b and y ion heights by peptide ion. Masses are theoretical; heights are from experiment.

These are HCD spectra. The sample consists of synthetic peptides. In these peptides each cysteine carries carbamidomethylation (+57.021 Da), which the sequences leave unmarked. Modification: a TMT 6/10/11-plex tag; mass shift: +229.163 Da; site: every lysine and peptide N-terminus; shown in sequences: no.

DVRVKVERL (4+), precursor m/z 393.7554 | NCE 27
345.197 37 b1
409.941 100 y8 3+
437.290 2 y5 2+
486.824 2 y6 2+

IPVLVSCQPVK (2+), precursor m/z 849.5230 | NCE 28
343.254 100 b1
376.276 15 y1
440.307 2 b2
539.375 6 b3
572.397 24 y3
580.339 1 y8 2+
652.460 8 b4
678.400 16 y10 2+
700.456 3 y4
751.528 7 b5
838.560 2 b6
860.486 4 y5
947.518 10 y6
1046.587 5 y7
1126.649 3 b8
1159.671 2 y8
1322.770 1 b10
1355.792 21 y10

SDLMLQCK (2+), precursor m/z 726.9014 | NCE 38
317.202 23 b1
376.276 72 y1
432.229 100 b2
536.306 42 y2
545.313 36 b3
664.365 36 y3
676.354 58 b4
777.449 23 y4
789.438 28 b5
908.490 15 y5
917.496 21 b6
1021.574 23 y6

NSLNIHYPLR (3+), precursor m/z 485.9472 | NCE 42
175.119 63 y1
288.203 5 y2
343.193 8 y5 2+
344.213 25 b1
385.256 65 y3
431.245 80 b2
454.761 2 b6 2+
544.329 48 b3
548.319 55 y4
658.372 100 b4
685.378 23 y5
771.456 15 b5
798.462 3 y6
912.505 2 y7

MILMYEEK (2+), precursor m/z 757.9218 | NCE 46
361.211 100 b1
376.276 18 y1
474.295 58 b2
505.318 11 y2
587.379 36 b3
634.361 7 y3
718.419 12 b4
797.424 6 y4
881.483 2 b5
928.465 3 y5
1010.525 1 b6
1041.549 2 y6

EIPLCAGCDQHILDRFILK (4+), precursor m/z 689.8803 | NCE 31
359.213 9 b1
376.276 9 y1
453.310 27 y5 2+
461.961 18 y9 3+
472.297 100 b2
489.360 27 y2
510.824 9 y6 2+
567.366 36 y7 2+
596.333 9 y12 3+
615.340 18 y13 3+
623.908 45 y8 2+
639.019 18 y14 3+
682.434 82 b4
692.437 36 y9 2+
755.853 9 b11 2+
756.467 18 y10 2+
762.408 9 y17 3+
813.980 27 y11 2+
842.464 27 b5
893.995 27 y12 2+
913.501 18 b6
922.506 64 y13 2+
958.025 45 y14 2+
970.523 18 b7
1038.040 27 y15 2+
1245.581 9 b9

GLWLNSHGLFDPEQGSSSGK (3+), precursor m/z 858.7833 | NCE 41
287.192 27 b1
376.276 50 y1
400.276 72 b2
433.297 44 y2
519.290 25 b7 2+
520.329 45 y3
547.801 98 b8 2+
586.355 100 b3
604.343 18 b9 2+
607.361 44 y4
694.393 23 y5
699.439 79 b4
735.391 17 b11 2+
751.415 70 y6
813.482 99 b5
879.473 26 y7
900.514 81 b6
1008.516 12 y8
1094.594 8 b8
1105.569 43 y9

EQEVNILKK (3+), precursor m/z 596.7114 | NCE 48
359.213 75 b1
367.270 3 y2 2+
376.276 75 y1
423.812 6 y3 2+
480.355 5 y4 2+
487.271 58 b2
537.376 9 y5 2+
586.910 6 y6 2+
616.314 100 b3
715.382 34 b4
733.534 15 y2
829.425 74 b5
846.618 11 y3
942.509 19 b6
959.702 4 y4
1055.593 11 b7
1073.745 3 y5

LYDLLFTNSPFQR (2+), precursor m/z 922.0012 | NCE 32
175.119 20 y1
303.178 2 y2
343.254 46 b1
506.318 18 b2
547.299 16 y4
621.345 100 b3
634.331 10 y5
734.429 34 b4
748.374 9 y6
847.513 39 b5
849.421 20 y7
994.581 23 b6
996.490 34 y8
1095.629 11 b7
1109.574 24 y9
1209.672 10 b8
1222.658 68 y10
1296.704 17 b9
1337.685 23 y11
1500.748 38 y12
1540.825 2 b11

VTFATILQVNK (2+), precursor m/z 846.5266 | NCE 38
329.239 100 b1
376.276 61 y1
430.286 65 b2
490.319 75 y2
577.355 51 b3
589.387 56 y3
648.392 64 b4
717.446 53 y4
749.440 82 b5
830.530 62 y5
862.524 53 b6
943.614 20 y6
975.608 40 b7
1044.661 25 y7
1103.666 24 b8
1115.699 17 y8
1202.735 10 b9
1262.767 10 y9
1316.778 2 b10
1363.815 20 y10

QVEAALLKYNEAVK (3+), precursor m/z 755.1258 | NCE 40
358.229 63 b1
376.276 100 y1
457.297 22 b2
475.344 22 y2
546.381 25 y3
586.340 35 b3
655.398 11 y7 2+
656.424 21 b8 2+
657.377 34 b4
675.424 12 y4
711.940 7 y8 2+
728.414 45 b5
737.955 6 b9 2+
768.482 6 y9 2+
789.467 21 y5
794.977 9 b10 2+
804.000 5 y10 2+
839.519 8 y11 2+
841.498 37 b6
859.498 20 b11 2+
895.017 12 b12 2+
904.040 8 y12 2+
944.551 6 b13 2+
952.530 29 y6
953.574 21 y13 2+
954.582 23 b7
1309.788 7 y7
1422.872 3 y8
1888.094 2 b13

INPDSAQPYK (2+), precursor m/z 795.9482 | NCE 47
343.254 100 b1
376.276 85 y1
457.297 70 b2
539.339 20 y2
554.350 4 b3
636.392 57 y3
669.377 31 b4
756.409 16 b5
764.450 2 y4
827.446 8 b6
835.488 1 y5
922.520 3 y6
955.505 4 b7

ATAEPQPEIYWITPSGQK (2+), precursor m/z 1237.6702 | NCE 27
301.207 7 b1
376.276 13 y1
402.255 8 b2
473.292 14 b3
504.334 3 y2
561.356 6 y3
602.335 100 b4
699.387 3 b5
745.441 72 y5
827.446 45 b6
846.488 47 y6
937.006 6 y14 2+
959.572 16 y7
1053.541 9 b8
1145.652 16 y8
1166.625 13 b9
1308.715 11 y9
1329.689 10 b10
1421.799 3 y10
1515.768 3 b11
1628.852 7 b12
1647.894 6 y12
1729.900 3 b13
1873.006 5 y14